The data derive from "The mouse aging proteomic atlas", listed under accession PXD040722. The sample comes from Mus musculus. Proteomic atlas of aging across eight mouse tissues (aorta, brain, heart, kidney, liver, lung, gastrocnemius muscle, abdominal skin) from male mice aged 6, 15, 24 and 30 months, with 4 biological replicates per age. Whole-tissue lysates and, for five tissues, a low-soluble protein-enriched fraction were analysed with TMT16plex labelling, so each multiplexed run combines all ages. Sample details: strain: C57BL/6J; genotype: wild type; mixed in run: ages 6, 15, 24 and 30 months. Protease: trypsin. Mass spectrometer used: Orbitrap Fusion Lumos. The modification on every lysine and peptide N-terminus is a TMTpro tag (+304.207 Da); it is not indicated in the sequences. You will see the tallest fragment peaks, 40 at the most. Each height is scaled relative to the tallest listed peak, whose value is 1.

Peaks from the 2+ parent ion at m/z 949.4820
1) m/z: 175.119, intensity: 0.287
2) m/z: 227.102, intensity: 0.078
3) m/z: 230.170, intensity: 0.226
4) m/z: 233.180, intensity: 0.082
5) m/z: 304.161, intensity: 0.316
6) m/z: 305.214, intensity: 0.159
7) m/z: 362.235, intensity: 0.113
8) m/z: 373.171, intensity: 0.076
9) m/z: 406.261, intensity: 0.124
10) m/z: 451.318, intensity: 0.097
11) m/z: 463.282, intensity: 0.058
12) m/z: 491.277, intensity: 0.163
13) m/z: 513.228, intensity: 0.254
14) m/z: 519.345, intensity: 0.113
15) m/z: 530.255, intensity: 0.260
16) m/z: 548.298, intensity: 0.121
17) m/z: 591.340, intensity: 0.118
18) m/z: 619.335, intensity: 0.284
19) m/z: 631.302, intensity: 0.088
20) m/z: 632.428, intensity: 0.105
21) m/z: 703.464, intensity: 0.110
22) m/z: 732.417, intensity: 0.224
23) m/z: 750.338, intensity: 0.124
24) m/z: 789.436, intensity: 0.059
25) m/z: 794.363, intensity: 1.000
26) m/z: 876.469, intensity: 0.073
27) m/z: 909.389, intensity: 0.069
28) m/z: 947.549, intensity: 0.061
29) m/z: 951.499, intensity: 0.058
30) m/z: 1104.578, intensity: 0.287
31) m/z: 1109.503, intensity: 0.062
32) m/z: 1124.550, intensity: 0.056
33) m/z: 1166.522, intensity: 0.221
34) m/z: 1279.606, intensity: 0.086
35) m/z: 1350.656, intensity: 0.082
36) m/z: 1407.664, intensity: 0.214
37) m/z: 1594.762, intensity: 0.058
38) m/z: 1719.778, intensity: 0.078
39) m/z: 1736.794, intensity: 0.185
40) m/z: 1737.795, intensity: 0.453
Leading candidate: GEGAIGSLDYTPEER
Confidence in the match: 0.99
Monoisotopic mass: 1896.9390 Da; Explained intensity: 72%; Organism: Mus musculus; Neutral mass: 1896.949 Da; Stretches of unproven order: P12-E13
Fragment matches:
y1 175.119
int. PE 227.102
y2 304.161
intact tag 305.214
b1 362.235
int. GSLD 373.171
a2 463.282
b2 491.277
y4-NH3 513.228
y4 530.255
b3 548.298
a4 591.340
b4 619.335
y5 631.302
b5 732.417
b6 789.436
y6 794.363
b7 876.469
y7 909.389
b9 1104.578
y9 1109.503
y10 1166.522
y11 1279.606
y12 1350.656
y13 1407.664
b13 1594.762